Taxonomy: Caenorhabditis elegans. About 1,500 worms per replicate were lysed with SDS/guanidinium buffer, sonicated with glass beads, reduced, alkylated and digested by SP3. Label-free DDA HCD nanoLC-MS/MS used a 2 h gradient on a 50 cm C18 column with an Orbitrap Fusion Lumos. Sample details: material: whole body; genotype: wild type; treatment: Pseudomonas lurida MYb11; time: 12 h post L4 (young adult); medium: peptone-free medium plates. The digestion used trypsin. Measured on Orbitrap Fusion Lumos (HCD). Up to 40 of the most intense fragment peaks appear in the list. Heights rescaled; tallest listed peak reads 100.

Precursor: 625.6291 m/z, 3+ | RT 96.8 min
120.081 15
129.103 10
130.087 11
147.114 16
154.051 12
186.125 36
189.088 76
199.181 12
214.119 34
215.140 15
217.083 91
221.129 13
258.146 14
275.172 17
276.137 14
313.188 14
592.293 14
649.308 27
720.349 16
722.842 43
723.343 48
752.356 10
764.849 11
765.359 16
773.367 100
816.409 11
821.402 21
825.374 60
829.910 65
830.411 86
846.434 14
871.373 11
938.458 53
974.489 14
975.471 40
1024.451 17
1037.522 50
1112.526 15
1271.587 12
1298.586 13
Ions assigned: 147.114 y1 +K; 275.172 y2 +Q; 592.293 y5 +STE; 1112.526 y9; 649.308 y11 2+ +NA; 722.842 y12 2+ +F; 773.367 y13 2+ +T; 829.910 y14 2+ +I; 217.083 b2 +SE; 129.103 y1-H2O; 130.087 y1-NH3; 258.146 y2-NH3; 764.849 y13-NH3 2+; 821.402 y14-NH3 2+; 189.088 a2; 215.140 internal-IT; 313.188 internal-AQL; 120.081 F immonium; 723.343 y12 2+ M+1; 830.411 y14 2+ M+1
Likeliest peptide: SEITFNAQLEQSTEQK and a sodium ion in place of a proton (+21.982 Da), position not fixed by the fragments
Estimated confidence: probable, 90%